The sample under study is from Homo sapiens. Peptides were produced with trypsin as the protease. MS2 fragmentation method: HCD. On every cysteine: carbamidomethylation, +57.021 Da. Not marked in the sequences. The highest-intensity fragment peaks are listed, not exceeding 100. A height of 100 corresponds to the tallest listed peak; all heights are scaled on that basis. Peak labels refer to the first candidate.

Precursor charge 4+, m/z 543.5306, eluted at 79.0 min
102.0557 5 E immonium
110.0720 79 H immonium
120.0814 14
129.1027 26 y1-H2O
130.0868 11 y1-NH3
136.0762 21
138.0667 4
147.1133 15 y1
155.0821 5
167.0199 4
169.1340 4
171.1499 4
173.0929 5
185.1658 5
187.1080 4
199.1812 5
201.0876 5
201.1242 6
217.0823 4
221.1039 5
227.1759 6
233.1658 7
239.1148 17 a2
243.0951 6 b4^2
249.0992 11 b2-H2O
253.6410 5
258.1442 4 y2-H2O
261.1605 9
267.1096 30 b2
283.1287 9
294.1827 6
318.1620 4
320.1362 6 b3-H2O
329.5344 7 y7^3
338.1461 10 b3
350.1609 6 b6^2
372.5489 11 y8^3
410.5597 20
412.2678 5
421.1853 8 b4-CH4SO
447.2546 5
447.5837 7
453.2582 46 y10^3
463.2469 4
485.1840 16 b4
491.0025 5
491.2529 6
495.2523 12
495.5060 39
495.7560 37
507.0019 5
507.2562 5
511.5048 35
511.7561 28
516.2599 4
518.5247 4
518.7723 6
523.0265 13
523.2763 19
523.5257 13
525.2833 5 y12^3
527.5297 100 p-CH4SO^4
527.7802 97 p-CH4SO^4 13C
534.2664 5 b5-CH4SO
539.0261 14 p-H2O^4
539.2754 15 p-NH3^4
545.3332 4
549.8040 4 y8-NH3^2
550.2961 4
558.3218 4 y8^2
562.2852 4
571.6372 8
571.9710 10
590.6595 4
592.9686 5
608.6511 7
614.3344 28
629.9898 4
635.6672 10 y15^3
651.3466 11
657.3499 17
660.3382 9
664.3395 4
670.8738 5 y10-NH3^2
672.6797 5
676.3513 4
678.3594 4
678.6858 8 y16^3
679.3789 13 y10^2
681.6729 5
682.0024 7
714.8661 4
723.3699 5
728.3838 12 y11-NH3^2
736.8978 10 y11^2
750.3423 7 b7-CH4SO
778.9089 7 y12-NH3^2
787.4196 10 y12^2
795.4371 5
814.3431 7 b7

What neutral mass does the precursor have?
It comes to 2170.093 Da, via (m/z − 1.00728) × 4.

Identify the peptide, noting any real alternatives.
#1 HEAM[+15.9949]ITDLEERLRREEK [99%]

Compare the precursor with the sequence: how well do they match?
theoretical_mz=543.5273; error=+6.1 ppm.

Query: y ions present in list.
y1, y7, y8, y10, y11, y12, y15 and y16.

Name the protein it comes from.
Myosin-9 (MYH9, P35579), residues 1025 to 1041.